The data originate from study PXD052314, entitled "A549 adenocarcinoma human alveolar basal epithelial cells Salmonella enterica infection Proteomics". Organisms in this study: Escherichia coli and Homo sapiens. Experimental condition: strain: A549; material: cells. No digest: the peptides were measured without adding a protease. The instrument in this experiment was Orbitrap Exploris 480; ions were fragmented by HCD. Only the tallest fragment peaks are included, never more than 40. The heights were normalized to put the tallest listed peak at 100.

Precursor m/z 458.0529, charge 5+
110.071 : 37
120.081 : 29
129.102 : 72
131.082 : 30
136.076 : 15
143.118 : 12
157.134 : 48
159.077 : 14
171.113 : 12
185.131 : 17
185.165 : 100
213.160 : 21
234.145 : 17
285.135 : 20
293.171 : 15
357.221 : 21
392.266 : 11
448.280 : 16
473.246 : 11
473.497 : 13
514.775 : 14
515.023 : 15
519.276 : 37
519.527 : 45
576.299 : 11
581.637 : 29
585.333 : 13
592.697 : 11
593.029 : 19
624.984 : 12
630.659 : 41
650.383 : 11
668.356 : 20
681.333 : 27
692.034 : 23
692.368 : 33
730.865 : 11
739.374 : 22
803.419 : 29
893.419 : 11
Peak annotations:
234.145 y2 +SK
448.280 y4 +TL
585.333 y5 +H
293.171 y5(2+)
357.221 y6(2+) +K
739.374 y13(2+)
803.419 y14(2+) +K
581.637 y15(3+) +H
630.659 y16(3+) +F
668.356 y17(3+) +I
692.034 y18(3+) +A
213.160 b2 +LV
129.102 y1-H2O
730.865 y13-NH3(2+)
185.165 a2
143.118 int(VA-CO)
171.113 int(VA)
285.135 int(FH)
110.071 immonium H
120.081 immonium F
136.076 immonium Y
692.368 y18(3+)+i
Proposed sequence: LVAIFHKYSGREGDKHTLSK - firm, 99%
Modifications: none; Theoretical neutral mass: 2285.2280 Da; Mass error: +0.0 ppm; Share of listed intensity explained: 63%; From protein: Protein S100-A6 (S100A6, P06703); Precursor neutral mass: 2285.228 Da; Order not shown by the fragments: L1-V2, Y8-D14, T17-L18, S19-K20